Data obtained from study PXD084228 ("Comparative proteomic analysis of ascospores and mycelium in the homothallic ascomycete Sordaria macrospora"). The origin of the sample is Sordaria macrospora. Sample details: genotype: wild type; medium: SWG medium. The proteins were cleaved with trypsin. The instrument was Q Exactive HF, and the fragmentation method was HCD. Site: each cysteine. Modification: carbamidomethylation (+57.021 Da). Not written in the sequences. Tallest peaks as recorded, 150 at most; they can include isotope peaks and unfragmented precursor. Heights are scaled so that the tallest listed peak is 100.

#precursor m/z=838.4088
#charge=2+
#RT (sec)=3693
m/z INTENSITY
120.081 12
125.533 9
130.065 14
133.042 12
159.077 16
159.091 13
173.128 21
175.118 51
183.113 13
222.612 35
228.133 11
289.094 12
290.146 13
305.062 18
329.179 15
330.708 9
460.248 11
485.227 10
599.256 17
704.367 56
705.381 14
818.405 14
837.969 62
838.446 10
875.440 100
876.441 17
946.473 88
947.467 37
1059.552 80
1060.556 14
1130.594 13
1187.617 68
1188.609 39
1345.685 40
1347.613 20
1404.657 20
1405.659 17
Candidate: SALGCGALAGNPFGIDR (99%)
PTMs: only the fixed ones; Bonds covered: 13 of 16; Protein: argininosuccinate lyase (SMACR_03590, A0A8S9A7M6); Neutral mass: 1674.803 Da; Order not fixed by the main ion series: S1-A2, P12-F13, G14-I15
Assignments: 120.081: imm F; 133.042: imm C(cam); 159.077: b2; 175.118: y1; 289.094: internal-CGA; 290.146: y2; 329.179: b4; 460.248: y4; 599.256: b7-H2O; 704.367: y6; 818.405: y7; 875.440: y8; 876.441: y8 isotope; 946.473: y9; 1059.552: y10; 1060.556: y10 isotope; 1130.594: y11; 1187.617: y12; 1404.657: y14; 1405.659: y14 isotope